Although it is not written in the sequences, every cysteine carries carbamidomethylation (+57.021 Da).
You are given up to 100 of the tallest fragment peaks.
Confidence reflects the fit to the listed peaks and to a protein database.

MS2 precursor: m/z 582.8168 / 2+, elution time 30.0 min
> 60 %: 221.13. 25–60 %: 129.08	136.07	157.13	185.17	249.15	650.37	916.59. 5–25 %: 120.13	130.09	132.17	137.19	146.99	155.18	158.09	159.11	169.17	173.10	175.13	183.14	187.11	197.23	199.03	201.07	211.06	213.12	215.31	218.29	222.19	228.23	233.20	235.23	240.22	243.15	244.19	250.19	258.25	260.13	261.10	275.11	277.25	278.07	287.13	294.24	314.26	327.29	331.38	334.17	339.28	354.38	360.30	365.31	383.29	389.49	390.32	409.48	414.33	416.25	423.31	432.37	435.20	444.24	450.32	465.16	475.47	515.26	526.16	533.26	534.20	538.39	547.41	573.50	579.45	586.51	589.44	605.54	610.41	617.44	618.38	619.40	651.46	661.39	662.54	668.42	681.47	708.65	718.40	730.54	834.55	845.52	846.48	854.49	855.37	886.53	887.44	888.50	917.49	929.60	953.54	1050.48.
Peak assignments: F immonium (120.13), y1-H2O (129.08), y2 (218.29), a2 (221.13), b2 (249.15), y3-NH3 (314.26), y3 (331.38), y8 2+ (423.31), y4 (432.37), b4 (435.20), y6 (617.44), y6 isotope (618.38), y7 (730.54), b8 (834.55), y8 (845.52), y8 isotope (846.48), y9 (916.59), y9 isotope (917.49), b9-H2O (929.60)
Peptide matches:
1. TFADIGQTIAK (confidence 0.99)
Formula: C52H85N13O17; Intensity explained: 32%; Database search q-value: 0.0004; Residues the ladder does not order: T1-F2, G6-Q7, A10-K11

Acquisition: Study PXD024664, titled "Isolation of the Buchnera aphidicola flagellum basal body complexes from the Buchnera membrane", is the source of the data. Sample organism: Buchnera aphidicola str. APS (Acyrthosiphon pisum). Sample details: strain: APS (symbiont of Acyrthosiphon pisum); material: Buchnera cells isolated from pea aphids; host: Acyrthosiphon pisum line LSR1, 4th instar. Proteins were cut into peptides with trypsin. Instrument: Orbitrap Fusion. Expect fragment mass errors of up to 0.5 m/z.